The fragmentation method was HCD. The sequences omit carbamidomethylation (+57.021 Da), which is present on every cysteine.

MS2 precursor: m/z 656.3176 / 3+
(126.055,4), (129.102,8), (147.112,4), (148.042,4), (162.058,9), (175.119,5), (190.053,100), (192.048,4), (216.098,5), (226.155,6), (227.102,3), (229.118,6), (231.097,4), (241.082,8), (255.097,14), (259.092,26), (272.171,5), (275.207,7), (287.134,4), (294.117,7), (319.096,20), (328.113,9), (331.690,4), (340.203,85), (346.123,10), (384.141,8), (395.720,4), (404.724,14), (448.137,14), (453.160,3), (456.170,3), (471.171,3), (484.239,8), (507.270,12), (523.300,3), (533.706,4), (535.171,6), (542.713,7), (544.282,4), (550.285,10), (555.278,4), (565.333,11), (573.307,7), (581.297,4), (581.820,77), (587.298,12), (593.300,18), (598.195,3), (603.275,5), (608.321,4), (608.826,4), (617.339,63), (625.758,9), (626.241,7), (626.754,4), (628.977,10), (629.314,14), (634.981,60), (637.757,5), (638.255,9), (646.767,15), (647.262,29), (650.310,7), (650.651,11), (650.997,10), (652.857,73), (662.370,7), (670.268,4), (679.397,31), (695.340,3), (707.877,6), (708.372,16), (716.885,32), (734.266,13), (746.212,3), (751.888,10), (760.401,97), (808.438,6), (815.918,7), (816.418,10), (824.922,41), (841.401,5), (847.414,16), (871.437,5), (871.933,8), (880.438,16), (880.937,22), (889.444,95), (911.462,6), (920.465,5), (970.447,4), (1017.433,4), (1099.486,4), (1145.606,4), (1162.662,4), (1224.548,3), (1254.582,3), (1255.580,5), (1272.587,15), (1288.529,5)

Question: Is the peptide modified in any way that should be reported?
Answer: Yes: acetylation on the N-terminus and oxidation on M1.

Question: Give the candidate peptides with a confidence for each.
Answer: [Acetyl]-M[Oxidation]EESQAAPKEEPGPRPR (0.99)

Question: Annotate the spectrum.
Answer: 162.058 a1, 175.119 y1, 190.053 b1, 216.098 internal-SQ, 226.155 internal-PK, 227.102 internal-EP, 231.097 internal-EE-CO, 241.082 internal-EE-H2O, 255.097 b2-CH4SO, 259.092 internal-EE, 272.171 y2, 287.134 internal-SQA, 319.096 b2, 328.113 internal-EES-H2O, 331.690 y6-NH3++, 340.203 y6++, 346.123 internal-EES, 384.141 b3-CH4SO, 395.720 y7-H2O++, 404.724 y7++, 448.137 b3, 471.171 b4-CH4SO, 484.239 internal-PKEE, 507.270 y14+++, 535.171 b4, 550.285 y15+++, 573.307 y10-NH3++, 581.297 internal-PKEEP, 581.820 y10++, 593.300 y16+++, 608.826 y11-NH3++, 617.339 y11++, 634.981 parent-CH4SO+++, 650.310 parent-H2O+++, 652.857 y12++, 662.370 y6-NH3, 670.268 b6-CH4SO, 679.397 y6, 707.877 y13-H2O++, 708.372 y13-NH3++, 716.885 y13++, 734.266 b6, 751.888 y14-NH3++, 760.401 y14++, 808.438 y7, 815.918 y15-H2O++, 816.418 y15-H2O++ iso1, 824.922 y15++, 880.438 y16-H2O++, 880.937 y16-NH3++, 889.444 y16++, 920.465 y8-NH3, 1145.606 y10-NH3, 1288.529 b11